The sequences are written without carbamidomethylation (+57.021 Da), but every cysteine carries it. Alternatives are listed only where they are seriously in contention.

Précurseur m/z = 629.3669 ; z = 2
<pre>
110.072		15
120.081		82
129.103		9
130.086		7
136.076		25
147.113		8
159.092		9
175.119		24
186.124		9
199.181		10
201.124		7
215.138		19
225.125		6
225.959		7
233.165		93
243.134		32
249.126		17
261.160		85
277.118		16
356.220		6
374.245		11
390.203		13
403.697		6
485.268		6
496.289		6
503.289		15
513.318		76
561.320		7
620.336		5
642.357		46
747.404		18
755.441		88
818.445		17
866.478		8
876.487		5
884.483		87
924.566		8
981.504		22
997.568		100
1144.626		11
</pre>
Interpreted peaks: 175.119 -> y(1) | 513.318 -> y(4) | 642.357 -> y(5) | 755.441 -> y(6) | 884.483 -> y(7) | 997.568 -> y(8) | 1144.626 -> y(9) | 261.160 -> b(2) | 374.245 -> b(3) | 503.289 -> b(4) | 496.289 -> y(4)-NH3 | 866.478 -> y(7)-H2O | 233.165 -> a(2) | 215.138 -> int(LE-CO) | 225.125 -> int(LE-H2O) | 243.134 -> int(LE) | 356.220 -> int(LEL) | 390.203 -> int(FLE) | 120.081 -> immonium F
Best match: LFLELEPQIR [high]
Mass error: +5.1 ppm | Share of listed intensity explained: 78% | Neutral mass: 1256.719 Da

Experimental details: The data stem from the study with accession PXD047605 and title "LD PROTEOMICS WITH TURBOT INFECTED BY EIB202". Source organism: Scophthalmus maximus. Conditions of this sample: material: liver lipid droplets; time: 48 hours post-injection; treatment: PBS injection (control). The enzyme used for digestion was trypsin. MS2 spectra: HCD, acquired on Q Exactive HF.